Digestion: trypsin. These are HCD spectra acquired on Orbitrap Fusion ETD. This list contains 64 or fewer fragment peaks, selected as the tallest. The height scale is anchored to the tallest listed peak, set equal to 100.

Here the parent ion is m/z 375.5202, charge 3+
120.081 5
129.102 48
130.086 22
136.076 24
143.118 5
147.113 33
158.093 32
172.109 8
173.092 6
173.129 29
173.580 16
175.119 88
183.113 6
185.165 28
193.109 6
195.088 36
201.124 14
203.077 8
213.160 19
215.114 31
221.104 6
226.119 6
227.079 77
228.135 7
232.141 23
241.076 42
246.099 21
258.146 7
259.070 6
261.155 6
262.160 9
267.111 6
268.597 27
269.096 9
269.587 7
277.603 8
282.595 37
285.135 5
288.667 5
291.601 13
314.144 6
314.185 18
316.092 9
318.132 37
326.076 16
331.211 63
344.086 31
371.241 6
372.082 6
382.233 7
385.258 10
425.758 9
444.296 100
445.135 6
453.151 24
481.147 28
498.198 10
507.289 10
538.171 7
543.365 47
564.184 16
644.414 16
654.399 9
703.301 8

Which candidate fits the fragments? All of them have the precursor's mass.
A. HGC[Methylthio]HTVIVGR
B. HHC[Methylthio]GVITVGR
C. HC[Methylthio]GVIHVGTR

Selected: A, HGC[Methylthio]HTVIVGR. Counting the matched b and y ions gives 11 for A, 6 for B and 2 for C.

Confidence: firm
Annotation:
175.12 → y1
232.14 → y2
331.21 → y3
444.30 → y4
543.37 → y5
644.41 → y6
195.09 → b2
344.09 → b3
481.15 → b4
241.08 → b4^2+
291.60 → b5^2+
158.09 → y1-NH3
215.11 → y2-NH3
314.19 → y3-NH3
382.23 → y7-H2O^2+
326.08 → b3-H2O
564.18 → b5-H2O
282.60 → b5-H2O^2+
316.09 → a3
453.15 → a4
173.13 → int. TV-CO
183.11 → int. TV-H2O
185.17 → int. VI-CO
201.12 → int. TV
213.16 → int. VI
445.14 → int. GC[Methylthio]HT